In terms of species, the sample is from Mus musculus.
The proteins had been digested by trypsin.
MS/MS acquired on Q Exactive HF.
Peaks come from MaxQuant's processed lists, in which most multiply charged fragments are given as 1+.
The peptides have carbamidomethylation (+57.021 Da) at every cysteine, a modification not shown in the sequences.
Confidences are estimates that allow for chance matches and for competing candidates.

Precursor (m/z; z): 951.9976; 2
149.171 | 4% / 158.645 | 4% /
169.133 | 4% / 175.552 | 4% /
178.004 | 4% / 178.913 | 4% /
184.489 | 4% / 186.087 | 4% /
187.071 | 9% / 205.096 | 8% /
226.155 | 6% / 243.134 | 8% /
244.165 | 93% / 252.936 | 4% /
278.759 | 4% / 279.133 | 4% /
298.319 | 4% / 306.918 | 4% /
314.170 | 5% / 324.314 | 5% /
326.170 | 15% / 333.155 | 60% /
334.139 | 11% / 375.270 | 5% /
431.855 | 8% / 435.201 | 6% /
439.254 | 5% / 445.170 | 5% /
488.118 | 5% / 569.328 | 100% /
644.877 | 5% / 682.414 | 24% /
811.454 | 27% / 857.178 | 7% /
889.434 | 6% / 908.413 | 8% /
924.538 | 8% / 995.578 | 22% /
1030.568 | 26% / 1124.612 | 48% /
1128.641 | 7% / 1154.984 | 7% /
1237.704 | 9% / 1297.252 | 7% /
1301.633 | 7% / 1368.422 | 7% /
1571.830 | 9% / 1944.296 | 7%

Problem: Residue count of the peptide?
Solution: 17 residues long.

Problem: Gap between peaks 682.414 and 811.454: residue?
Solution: That is a gap of 129.040, so it matches glutamate (E) (residue mass 129.043).

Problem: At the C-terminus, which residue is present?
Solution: Lysine, K.

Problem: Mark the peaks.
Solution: int. GQ = 186.087 | int. GE = 187.071 | b2 = 205.096 | y2-H2O = 226.155 | int. EI = 243.134 | y2 = 244.165 | int. IEA = 314.170 | int. PID = 326.170 | b3 = 333.155 | int. FGE = 334.139 | int. LPID = 439.254 | y5 = 569.328 | y6 = 682.414 | y7 = 811.454 | b8 = 908.413 | y8 = 924.538 | y9 = 995.578 | y10 = 1124.612 | y11 = 1237.704

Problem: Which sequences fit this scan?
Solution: FGQFGEIEAIELPIDPK
Assignment confidence: very high, 99%

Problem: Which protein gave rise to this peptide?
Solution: Heterogeneous nuclear ribonucleoprotein A/B (Hnrnpab, Q99020), residues 179 to 195.

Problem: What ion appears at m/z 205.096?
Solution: m/z 205.096 is labelled b2, which refers to the first 2 residues (FG), charge 1+.

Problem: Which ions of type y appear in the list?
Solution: y2, y5, y6, y7, y8, y9, y10 and y11.

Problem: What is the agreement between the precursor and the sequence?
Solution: The expected m/z is 951.9960, making the error +1.7 ppm.